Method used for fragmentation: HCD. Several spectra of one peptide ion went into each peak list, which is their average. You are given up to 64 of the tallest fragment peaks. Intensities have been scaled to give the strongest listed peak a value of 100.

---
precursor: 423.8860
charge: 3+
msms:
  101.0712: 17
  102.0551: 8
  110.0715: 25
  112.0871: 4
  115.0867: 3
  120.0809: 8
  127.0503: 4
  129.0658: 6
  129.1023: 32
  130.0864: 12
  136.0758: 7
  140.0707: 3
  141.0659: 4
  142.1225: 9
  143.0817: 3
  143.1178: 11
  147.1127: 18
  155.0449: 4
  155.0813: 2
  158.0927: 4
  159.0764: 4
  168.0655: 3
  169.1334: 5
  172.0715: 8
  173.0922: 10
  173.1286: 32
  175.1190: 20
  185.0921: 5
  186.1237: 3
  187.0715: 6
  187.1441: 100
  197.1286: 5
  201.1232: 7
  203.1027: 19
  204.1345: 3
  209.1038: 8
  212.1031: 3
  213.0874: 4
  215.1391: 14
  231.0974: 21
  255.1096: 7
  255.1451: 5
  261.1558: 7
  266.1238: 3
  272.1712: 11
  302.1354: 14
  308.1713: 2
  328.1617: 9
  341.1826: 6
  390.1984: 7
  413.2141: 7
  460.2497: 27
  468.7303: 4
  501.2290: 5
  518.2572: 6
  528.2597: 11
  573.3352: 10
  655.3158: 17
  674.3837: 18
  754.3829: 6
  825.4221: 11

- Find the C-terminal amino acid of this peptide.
  K, that is, lysine.

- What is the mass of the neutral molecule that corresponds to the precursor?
  Multiplying (m/z − 1.00728) by 3 gives a neutral mass of 1268.636 Da.

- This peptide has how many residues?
  Its length is 12 residues.

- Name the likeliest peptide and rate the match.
  TITEAVHQEGGK - 99%

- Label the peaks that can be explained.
  147.1127 (y1 +K), 204.1345 (y2 +G), 261.1558 (y3 +G), 390.1984 (y4 +E), 518.2572 (y5 +Q), 655.3158 (y6 +H), 328.1617 (y6(2+)), 754.3829 (y7 +V), 825.4221 (y8 +A), 413.2141 (y8(2+)), 528.2597 (y10(2+) +TE), 215.1391 (b2 +TI), 129.1023 (y1-H2O), 130.0864 (y1-NH3), 186.1237 (y2-H2O), 501.2290 (y5-NH3), 468.7303 (y9-H2O(2+)), 197.1286 (b2-H2O), 187.1441 (a2), 159.0764 (int EG-CO), 187.0715 (int EG), 203.1027 (int TE-CO), 213.0874 (int TE-H2O), 231.0974 (int TE), 266.1238 (int HQ), 302.1354 (int TEA), 308.1713 (int AVH), 101.0712 (imm Q), 102.0551 (imm E), 110.0715 (imm H)

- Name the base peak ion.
  The identity of the m/z 187.1441 peak is a2: the first 2 residues (TI), charge 1+, minus CO.